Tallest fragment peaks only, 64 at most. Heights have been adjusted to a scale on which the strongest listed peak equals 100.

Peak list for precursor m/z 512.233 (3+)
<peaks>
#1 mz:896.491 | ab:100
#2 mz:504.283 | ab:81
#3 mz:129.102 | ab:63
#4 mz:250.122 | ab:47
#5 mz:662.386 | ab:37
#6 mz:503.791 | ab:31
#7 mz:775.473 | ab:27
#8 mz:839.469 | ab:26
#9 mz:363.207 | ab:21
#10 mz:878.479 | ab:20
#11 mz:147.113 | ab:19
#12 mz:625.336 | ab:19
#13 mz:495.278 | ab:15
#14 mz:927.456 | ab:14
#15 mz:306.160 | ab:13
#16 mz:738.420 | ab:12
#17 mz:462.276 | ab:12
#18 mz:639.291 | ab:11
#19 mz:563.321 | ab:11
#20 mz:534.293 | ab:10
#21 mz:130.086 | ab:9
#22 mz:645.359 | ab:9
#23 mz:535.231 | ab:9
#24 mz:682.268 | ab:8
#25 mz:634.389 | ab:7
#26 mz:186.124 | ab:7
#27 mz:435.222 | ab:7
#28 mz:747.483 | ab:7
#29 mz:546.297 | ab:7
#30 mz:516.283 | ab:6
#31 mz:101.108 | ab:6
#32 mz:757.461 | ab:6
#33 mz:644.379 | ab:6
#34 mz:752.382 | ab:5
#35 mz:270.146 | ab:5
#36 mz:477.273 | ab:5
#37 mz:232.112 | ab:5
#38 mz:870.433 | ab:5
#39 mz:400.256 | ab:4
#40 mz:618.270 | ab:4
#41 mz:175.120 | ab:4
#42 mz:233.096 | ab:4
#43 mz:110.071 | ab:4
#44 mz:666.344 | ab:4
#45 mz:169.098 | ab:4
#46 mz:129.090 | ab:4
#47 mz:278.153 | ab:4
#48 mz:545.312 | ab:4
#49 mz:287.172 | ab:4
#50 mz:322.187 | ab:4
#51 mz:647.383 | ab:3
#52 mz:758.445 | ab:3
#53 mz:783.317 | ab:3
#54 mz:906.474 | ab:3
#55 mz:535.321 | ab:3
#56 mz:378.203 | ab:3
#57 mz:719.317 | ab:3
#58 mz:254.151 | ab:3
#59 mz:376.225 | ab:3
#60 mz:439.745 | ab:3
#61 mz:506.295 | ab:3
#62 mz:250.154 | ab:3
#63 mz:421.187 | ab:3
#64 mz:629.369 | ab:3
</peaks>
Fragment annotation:
immonium H	110.071
y(1)	175.120
y(2)	306.160
b(3)	322.187
y(3)	421.187
b(4)-H2O	435.222
y(4)	535.231
y(5)-CH4SO	618.270
b(6)	639.291
y(5)	682.268
y(6)-CH4SO	719.317
b(7)	752.382
y(6)	783.317
Interpretation: IAHMGELTM[Oxidation]NDMR
How sure: very likely, 90%
Other contenders: none close
Chemical formula: C61H103N19O21S3; Monoisotopic mass: 1533.6738 Da; Matched intensity: 10%; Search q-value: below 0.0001; Order not shown by the fragments: I1-H3, M4-E6
Probably co-isolated: KGTLYVICK/2 at m/z 512.80, with y(1) 147.113, b(2) 186.124, y(2) 250.122, b(3) 287.172, y(3) 363.207, b(4) 400.256, y(4) 462.276, b(5) 563.321, y(5) 625.336, b(6) 662.386, y(6) 738.420, b(7) 775.473, y(7) 839.469, b(8) 878.479, y(8) 896.491

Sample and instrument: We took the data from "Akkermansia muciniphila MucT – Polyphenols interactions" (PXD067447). The specimen is from Akkermansia muciniphila ATCC BAA-835. The sample was digested using trypsin. The peptide ions were fragmented by HCD; the mass spectrometer was Orbitrap Exploris 480.